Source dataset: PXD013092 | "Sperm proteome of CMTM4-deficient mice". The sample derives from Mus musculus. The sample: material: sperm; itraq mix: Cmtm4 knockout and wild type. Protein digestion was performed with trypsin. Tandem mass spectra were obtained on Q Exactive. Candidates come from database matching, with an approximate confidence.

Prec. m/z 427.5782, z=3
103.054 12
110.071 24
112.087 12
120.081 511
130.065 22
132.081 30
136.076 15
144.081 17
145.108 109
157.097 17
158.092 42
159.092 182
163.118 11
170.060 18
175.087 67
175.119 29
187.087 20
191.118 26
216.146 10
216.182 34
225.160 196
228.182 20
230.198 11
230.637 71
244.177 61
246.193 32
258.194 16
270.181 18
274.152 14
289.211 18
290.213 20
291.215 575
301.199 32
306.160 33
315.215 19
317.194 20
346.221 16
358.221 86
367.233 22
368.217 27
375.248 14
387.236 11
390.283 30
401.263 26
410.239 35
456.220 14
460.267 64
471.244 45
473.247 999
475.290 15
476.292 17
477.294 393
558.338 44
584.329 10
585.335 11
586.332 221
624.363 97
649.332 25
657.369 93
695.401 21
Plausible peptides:
* (+144.10)-VNDLAFWK(+144.10), 0.99
Elemental formula: C56[13C]6H93N13[15N]2O14
Calculated monoisotopic mass: 1279.7168 Da
Precursor error: -3.2 ppm
Share of listed intensity explained: 76%
Cleavages seen: 7 of 7
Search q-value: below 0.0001
Protein match: Tektin-3 (Tekt3, Q6X6Z7)
Taxon: Mus musculus
Precursor neutral mass: 1279.713 Da
Order taken from the database: none
Ions assigned: y1 = 291.215, y2 = 477.294, y3 = 624.363, y4 = 695.401, b1 = 244.177, b2 = 358.221, b3 = 473.247, b4 = 586.332, b5 = 657.369, y2-NH3 = 460.267, y2-NH3++ = 230.637, b3-NH3 = 456.220, a1 = 216.182, a4 = 558.338, Imm-F = 120.081, Imm-W = 159.092, tag ion = 145.108